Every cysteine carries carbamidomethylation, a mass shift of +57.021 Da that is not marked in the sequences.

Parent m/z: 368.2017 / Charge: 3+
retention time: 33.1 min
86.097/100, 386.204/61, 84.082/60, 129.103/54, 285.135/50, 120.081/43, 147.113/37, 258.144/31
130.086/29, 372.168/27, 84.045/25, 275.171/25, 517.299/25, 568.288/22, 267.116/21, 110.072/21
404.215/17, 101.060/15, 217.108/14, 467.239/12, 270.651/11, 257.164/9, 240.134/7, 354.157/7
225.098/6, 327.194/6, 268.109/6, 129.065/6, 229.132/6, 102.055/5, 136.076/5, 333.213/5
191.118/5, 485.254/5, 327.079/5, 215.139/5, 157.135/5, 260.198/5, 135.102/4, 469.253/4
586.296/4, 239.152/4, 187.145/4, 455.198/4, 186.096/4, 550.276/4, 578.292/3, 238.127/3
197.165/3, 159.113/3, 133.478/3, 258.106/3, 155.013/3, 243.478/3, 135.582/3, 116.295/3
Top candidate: FHSLTLEQK
Confidence: 0.99
Next best: nothing close
Modified residues: none
Formula: C50H79N13O15
Precursor mass error: +1.3 ppm
Neutral mass: 1101.583 Da
Order not fixed by the main ion series: F1-H2
Fragment annotation:
* 147.113 = y1
* 275.171 = y2
* 404.215 = y3
* 517.299 = y4
* 285.135 = b2
* 372.168 = b3
* 485.254 = b4
* 586.296 = b5
* 129.103 = y1-H2O
* 130.086 = y1-NH3
* 258.144 = y2-NH3
* 386.204 = y3-H2O
* 354.157 = b3-H2O
* 467.239 = b4-H2O
* 568.288 = b5-H2O
* 187.145 = LT-CO internal
* 215.139 = LT internal
* 225.098 = HS internal
* 258.106 = EQ internal
* 84.045 = imm(E-H2O)
* 84.082 = imm(K-NH3)
* 86.097 = imm(L/I)
* 102.055 = imm(E)
* 110.072 = imm(H)
* 120.081 = imm(F)

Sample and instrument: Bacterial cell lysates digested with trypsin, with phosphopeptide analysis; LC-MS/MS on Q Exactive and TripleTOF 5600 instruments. The sample: organism: Helicobacter pylori. The protein sample was treated with trypsin for digestion.